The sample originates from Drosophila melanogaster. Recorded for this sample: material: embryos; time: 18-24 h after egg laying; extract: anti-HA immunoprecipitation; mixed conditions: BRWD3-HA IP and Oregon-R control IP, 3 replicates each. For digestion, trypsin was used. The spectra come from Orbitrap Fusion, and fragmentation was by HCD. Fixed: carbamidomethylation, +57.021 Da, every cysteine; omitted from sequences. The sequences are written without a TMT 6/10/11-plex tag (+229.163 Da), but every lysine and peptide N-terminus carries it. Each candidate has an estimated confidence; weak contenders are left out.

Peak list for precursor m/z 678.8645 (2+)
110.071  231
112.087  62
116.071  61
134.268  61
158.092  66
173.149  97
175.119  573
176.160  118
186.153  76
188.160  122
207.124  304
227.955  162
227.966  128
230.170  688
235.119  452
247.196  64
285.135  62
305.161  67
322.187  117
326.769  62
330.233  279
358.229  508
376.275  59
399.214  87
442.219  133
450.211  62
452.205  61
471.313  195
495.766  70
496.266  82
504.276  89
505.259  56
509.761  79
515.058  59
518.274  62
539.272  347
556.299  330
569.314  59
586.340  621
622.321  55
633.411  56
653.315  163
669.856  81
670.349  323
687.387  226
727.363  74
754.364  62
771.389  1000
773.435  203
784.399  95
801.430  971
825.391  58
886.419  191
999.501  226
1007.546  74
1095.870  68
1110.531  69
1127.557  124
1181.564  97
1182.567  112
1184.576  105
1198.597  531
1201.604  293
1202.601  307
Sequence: QIDTNPHFR, probability 99%
Chemical formula: C57[13C]4H94N17[15N]O17
Calculated monoisotopic mass: 1355.7149 Da
Precursor mass error: -0.3 ppm
Share of listed intensity explained: 69%
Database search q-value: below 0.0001
Taxon: Drosophila melanogaster
Neutral mass: 1355.714 Da
Order taken from the database: P6-H7
Fragment assignments: 175.12 = y1, 322.19 = y2, 556.30 = y4, 771.39 = y6, 886.42 = y7, 999.50 = y8, 358.23 = b1, 471.31 = b2, 586.34 = b3, 687.39 = b4, 801.43 = b5, 518.27 = b7^2+, 158.09 = y1-17, 305.16 = y2-17, 442.22 = y3-17, 539.27 = y4-17, 653.32 = y5-17, 754.36 = y6-17, 569.31 = b3-17, 784.40 = b5-17, 509.76 = b7-17^2+, 330.23 = a1, 773.44 = a5, 669.86 = p-18^2+, 207.12 = internal-PH-28, 235.12 = internal-PH, 285.14 = internal-HF, 450.21 = internal-TNPH, 110.07 = Imm-H, 112.09 = Imm-R-17, 230.17 = cleaved tag